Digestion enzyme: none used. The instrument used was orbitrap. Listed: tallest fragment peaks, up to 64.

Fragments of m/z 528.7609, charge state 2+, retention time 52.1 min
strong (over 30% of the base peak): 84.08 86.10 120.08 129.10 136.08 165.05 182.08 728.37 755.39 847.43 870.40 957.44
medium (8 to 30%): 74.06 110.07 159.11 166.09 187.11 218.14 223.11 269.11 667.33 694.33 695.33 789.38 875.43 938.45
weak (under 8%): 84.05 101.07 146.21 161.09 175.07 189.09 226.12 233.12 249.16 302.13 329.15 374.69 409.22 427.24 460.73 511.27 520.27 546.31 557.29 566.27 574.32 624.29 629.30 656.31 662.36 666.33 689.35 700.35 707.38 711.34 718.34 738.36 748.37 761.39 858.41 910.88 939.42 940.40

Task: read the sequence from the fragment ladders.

Neutral mass 1055.507 Da (precursor m/z 528.7609, 2+).

y series, read from the C-terminus, starting from water plus a proton (19.018):
y1 182.08: +163.06 = Y
y2 329.15: +147.07 = F
y? 656.31: +327.16 = a gap, left open
y? 755.39: +99.08 = V
y? 870.40: +115.01 = D
y? 957.44: +87.04 = S
Intact peptide (MH+) less the final y ion: 99.07 = V

b-ion series, N-terminus onward, starting at 1.007 (a proton):
b2 187.11: +186.10 = a gap that may be S + V (this step gives no order)
b3 302.13: +115.02 = D
b5 557.29: +255.16 = a gap that may be R + V (this step gives no order)
b7 728.37: +171.08 = a gap that may be G + N (this step gives no order)
b8 875.43: +147.06 = F
End of the b ladder to MH+ - H2O: 163.07 = Y

Across the two ladders, b 557.29 to the complement of y 656.31: 156.08 = R

Reading, N- to C-terminus: VSDVR{171.08}FY (unresolved stretches are given as masses).

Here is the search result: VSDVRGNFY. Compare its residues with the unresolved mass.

GN accounts for the 171.08 gap (calc. 171.064).
Total: 1055.504 Da calculated, 1055.507 Da from the precursor.

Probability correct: 99%
Identified fragments: 182.08 is y1, 957.44 is y8, 755.39 is y6, 136.08 is imm Y, 120.08 is imm F, 870.40 is y7, 728.37 is b7, 159.11 is a2, 187.11 is b2, 875.43 is b8, 711.34 is b7-NH3, 858.41 is b8-NH3, 329.15 is y2, 656.31 is y5, 940.40 is y8-NH3, 939.42 is y8-H2O, 427.24 is internal VRGN, 302.13 is b3, 557.29 is b5, 738.36 is y6-NH3